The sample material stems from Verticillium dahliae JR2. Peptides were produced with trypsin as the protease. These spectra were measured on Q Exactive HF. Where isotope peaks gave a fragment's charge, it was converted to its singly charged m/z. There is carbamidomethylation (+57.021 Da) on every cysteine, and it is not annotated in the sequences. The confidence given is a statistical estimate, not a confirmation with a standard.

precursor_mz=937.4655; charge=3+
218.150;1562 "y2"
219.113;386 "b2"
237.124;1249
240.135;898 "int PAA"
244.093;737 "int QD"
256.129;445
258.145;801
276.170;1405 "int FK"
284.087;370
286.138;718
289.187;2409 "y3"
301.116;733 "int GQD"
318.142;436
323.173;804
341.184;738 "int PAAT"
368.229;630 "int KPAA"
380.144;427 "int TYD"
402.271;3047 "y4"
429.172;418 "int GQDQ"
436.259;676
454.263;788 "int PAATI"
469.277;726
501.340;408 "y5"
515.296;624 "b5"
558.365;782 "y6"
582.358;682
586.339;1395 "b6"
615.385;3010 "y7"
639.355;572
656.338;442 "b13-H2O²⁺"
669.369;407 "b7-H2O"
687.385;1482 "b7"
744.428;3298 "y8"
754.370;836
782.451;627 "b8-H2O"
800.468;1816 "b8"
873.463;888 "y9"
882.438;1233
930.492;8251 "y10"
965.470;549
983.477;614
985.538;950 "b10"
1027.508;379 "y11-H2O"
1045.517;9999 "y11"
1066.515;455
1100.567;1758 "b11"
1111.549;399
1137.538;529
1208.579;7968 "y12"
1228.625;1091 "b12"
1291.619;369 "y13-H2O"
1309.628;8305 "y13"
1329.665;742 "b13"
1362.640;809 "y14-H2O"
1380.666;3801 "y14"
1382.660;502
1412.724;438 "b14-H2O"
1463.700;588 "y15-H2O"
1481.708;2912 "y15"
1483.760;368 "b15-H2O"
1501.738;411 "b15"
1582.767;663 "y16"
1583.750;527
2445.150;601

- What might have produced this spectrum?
  AFKPAATIGQDQTTATYDGEEGGVLAAK (0.99)

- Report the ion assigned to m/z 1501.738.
  What appears at m/z 1501.738 is b15, namely the first 15 residues (AFKPAATIGQDQTTA), charge 1+.

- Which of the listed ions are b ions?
  b2, b5, b6, b7, b8, b10, b11, b12, b13 and b15.